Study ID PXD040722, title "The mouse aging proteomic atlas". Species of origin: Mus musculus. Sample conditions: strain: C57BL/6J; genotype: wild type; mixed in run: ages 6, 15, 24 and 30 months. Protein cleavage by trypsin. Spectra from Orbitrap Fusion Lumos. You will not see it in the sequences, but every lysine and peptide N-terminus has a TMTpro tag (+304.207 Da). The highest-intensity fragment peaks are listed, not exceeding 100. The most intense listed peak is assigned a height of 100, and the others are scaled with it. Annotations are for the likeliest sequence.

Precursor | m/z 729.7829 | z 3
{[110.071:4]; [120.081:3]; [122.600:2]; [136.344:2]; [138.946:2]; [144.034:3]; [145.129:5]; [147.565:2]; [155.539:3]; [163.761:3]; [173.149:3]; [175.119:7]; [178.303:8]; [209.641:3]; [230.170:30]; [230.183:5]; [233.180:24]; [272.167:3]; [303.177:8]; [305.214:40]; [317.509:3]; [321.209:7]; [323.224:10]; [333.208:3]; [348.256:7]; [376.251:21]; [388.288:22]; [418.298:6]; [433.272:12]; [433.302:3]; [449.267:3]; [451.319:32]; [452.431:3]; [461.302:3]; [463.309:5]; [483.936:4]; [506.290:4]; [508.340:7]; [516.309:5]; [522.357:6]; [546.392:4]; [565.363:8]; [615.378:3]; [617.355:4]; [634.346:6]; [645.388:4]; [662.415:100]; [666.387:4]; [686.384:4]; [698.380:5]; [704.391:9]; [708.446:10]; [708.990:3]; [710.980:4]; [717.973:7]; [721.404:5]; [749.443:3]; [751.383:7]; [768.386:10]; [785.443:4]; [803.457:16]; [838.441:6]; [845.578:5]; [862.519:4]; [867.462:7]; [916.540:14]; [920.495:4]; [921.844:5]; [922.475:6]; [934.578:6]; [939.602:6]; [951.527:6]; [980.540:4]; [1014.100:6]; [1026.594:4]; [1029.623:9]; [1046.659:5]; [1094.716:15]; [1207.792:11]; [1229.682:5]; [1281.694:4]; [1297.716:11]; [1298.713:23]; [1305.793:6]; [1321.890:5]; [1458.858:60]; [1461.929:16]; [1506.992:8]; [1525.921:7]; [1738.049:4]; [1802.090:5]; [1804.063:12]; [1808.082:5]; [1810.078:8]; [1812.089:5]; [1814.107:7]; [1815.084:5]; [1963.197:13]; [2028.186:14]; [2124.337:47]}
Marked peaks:
451.319  y1
565.363  y2
662.415  y3
1094.716  y4
1207.792  y5
1506.992  y8
1812.089  y11
376.251  b1
433.272  b2
768.386  b5
867.462  b6
980.540  b7
1525.921  b9
645.388  y3-NH3
1738.049  y10-NH3
516.309  b3-CH4SO
617.355  b4-CH4SO
704.391  b5-CH4SO
803.457  b6-CH4SO
916.540  b7-CH4SO
1029.623  b8-CH4SO
1461.929  b9-CH4SO
348.256  a1
708.446  p-CH4SO+++
305.214  intact tag
Best match: AGM(ox)TSVILKPNK 99%
Calculated mass: 2186.3278 Da | Error: -0.4 ppm | Bonds covered: 10 of 11 | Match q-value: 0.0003 | Neutral mass: 2186.327 Da